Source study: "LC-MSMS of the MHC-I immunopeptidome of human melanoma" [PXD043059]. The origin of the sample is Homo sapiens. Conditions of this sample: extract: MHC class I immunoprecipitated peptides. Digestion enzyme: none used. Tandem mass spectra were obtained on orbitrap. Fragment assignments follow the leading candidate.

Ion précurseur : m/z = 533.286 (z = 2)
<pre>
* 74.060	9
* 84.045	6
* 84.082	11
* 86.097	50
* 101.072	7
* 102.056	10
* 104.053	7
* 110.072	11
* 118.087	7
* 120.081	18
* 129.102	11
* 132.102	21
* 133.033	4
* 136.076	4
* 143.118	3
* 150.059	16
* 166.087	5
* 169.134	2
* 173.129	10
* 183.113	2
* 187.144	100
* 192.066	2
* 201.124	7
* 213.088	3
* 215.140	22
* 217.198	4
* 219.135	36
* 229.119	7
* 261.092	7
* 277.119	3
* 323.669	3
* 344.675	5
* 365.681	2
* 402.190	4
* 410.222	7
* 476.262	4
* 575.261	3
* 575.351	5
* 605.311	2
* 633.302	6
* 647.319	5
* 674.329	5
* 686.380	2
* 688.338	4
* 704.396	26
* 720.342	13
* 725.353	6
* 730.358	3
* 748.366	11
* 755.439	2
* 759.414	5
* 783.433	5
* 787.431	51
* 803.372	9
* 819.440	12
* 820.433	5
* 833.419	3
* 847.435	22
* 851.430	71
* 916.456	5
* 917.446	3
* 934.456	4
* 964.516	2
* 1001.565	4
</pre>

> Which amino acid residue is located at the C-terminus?
Leucine or isoleucine, L/I.

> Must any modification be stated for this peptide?
Yes. Modification list: oxidation on M3.

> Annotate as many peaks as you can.
132.10: y1
219.14: y2
575.35: y5
704.40: y6
851.43: y7
964.52: y8
215.14: b2
647.32: b5
748.37: b6
847.44: b7
201.12: y2-H2O
686.38: y6-H2O
787.43: y7-CH4SO
833.42: y7-H2O
730.36: b6-H2O
365.68: b6-H2O++
783.43: b7-CH4SO
916.46: b8-H2O
917.45: b8-NH3
74.06: a1
187.14: a2
819.44: a7
84.05: Imm-E-H2O
86.10: Imm-L/I
102.06: Imm-E
104.05: Imm-M

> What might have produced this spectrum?
1) TLM(+15.99)ERTVSL (prob. 0.99)

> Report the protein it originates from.
Protein NOXP20 (FAM114A1, Q8IWE2), residues 254 to 262.

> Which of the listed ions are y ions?
y1, y2, y5, y6, y7 and y8.

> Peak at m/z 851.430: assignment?
The peak at m/z 851.430 is the ion y7, which here means the last 7 residues (MERTVSL), charge 1+.

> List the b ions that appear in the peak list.
b2, b5, b6 and b7.